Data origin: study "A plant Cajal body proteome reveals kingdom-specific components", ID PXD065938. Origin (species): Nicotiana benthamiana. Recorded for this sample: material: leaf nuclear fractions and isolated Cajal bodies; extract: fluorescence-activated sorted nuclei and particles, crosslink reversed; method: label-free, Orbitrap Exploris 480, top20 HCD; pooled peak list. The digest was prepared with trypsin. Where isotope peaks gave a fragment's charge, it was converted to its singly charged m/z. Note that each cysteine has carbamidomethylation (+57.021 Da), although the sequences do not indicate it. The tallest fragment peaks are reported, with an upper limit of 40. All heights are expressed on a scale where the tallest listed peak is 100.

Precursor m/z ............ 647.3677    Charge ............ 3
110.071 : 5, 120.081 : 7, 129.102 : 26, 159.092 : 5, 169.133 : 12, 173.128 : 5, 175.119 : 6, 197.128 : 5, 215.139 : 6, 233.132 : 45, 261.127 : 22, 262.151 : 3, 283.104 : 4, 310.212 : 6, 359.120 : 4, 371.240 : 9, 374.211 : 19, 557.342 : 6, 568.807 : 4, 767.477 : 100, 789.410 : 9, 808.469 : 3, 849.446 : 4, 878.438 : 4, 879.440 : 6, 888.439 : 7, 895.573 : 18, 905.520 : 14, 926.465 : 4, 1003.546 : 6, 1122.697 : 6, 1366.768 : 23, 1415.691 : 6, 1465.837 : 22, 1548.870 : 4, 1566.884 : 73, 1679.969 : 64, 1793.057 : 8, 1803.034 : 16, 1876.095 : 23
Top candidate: M(ox)LLTVDENLKPLSVPVR (confidence 0.99)
PTMs: oxidation on M1
Formula: C86H150N22O26S
Calculated monoisotopic mass: 1939.0812 Da
Precursor error: +0.0 ppm
Backbone bonds with an ion: 11 of 16
Measured neutral mass: 1939.081 Da
Ion assignments:
y7	767.477
y14	1566.884
y15	1679.969
a2	233.132
y12	1366.768
b2	261.127
y13	1465.837
b3	374.211
y8	895.573
y3	371.240
y16	1793.057
y10	1122.697
internal LT	215.139
y1	175.119
b3-CH4SO	310.212
y5	557.342
b2-CH4SO	197.128
internal DEN	359.120
y14-H2O	1548.870